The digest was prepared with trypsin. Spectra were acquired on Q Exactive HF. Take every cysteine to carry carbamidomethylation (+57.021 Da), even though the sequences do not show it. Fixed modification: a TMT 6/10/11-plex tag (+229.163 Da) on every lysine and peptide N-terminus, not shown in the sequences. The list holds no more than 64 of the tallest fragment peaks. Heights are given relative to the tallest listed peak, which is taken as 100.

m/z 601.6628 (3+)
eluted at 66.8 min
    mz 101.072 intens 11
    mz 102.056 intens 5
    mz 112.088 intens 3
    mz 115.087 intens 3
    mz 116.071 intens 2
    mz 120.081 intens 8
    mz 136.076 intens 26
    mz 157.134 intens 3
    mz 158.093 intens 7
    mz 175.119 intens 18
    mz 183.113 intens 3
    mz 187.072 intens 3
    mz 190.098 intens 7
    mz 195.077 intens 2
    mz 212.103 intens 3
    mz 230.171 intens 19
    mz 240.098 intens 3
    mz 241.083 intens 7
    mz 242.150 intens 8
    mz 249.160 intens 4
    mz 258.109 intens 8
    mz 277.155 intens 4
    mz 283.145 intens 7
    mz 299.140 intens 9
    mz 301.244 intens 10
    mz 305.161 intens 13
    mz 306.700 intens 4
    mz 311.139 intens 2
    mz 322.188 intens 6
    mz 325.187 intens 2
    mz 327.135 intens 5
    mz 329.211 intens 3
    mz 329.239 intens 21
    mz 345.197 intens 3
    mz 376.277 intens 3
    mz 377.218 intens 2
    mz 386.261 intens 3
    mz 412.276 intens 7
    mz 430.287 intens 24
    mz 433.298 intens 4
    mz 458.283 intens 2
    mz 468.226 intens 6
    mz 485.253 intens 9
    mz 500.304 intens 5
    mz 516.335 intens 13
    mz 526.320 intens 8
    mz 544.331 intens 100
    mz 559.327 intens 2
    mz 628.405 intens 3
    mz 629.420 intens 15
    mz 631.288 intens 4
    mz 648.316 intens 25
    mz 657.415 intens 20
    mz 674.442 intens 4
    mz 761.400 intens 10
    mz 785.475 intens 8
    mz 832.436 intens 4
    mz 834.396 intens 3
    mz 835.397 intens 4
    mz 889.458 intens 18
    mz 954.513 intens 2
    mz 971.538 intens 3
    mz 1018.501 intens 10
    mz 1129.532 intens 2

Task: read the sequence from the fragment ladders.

The 3+ precursor at m/z 601.6628 corresponds to a neutral mass of 1801.967 Da.

y series | from C-terminus | start H2O + H+ (19.018):
y1 175.119: +156.101 = R
y2 322.188: +147.069 = F
y3 485.253: +163.065 = Y
y4 648.316: +163.063 = Y
y5 761.400: +113.084 = L/I
y6 832.436: +71.036 = A
y7 889.458: +57.022 = G
y8 1018.501: +129.043 = E
From the last y ion to the intact peptide (MH+): 784.47 = a stretch that the mass alone does not identify

b ladder (N-terminus first), start = proton (1.007):
b1 329.239: +328.232 = V with the terminal +229.16
b2 430.287: +101.048 = T
b3 544.331: +114.044 = N
b4 657.415: +113.084 = L/I
b5 785.475: +128.060 = Q
b ion 971.538: +186.063 = perhaps W, or A + D, or E + G (order unknown)

VTNLQEGAIYYFR, calculated mass 1801.957 Da, is the peptide that was matched. Telling L from I takes more than these masses.

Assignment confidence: firm, 99%
What each peak is: 175.119 [y1] | 322.188 [y2] | 485.253 [y3] | 648.316 [y4] | 761.400 [y5] | 832.436 [y6] | 889.458 [y7] | 1018.501 [y8] | 329.239 [b1] | 430.287 [b2] | 544.331 [b3] | 657.415 [b4] | 785.475 [b5] | 971.538 [b7] | 158.093 [y1-NH3] | 305.161 [y2-NH3] | 468.226 [y3-NH3] | 631.288 [y4-NH3] | 1129.532 [y9-NH3] | 412.276 [b2-H2O] | 526.320 [b3-H2O] | 954.513 [b7-NH3] | 301.244 [a1] | 516.335 [a3] | 629.420 [a4] | 187.072 [int(EG)] | 240.098 [int(QE-H2O)] | 242.150 [int(LQ)] | 249.160 [int(IY-CO)] | 258.109 [int(QE)] | 277.155 [int(IY)] | 283.145 [int(YF-CO)] | 299.140 [int(YY-CO)] | 311.139 [int(YF)] | 327.135 [int(YY)] | 101.072 [imm Q] | 102.056 [imm E] | 112.088 [imm R-NH3] | 120.081 [imm F] | 136.076 [imm Y] | 230.171 [tag ion]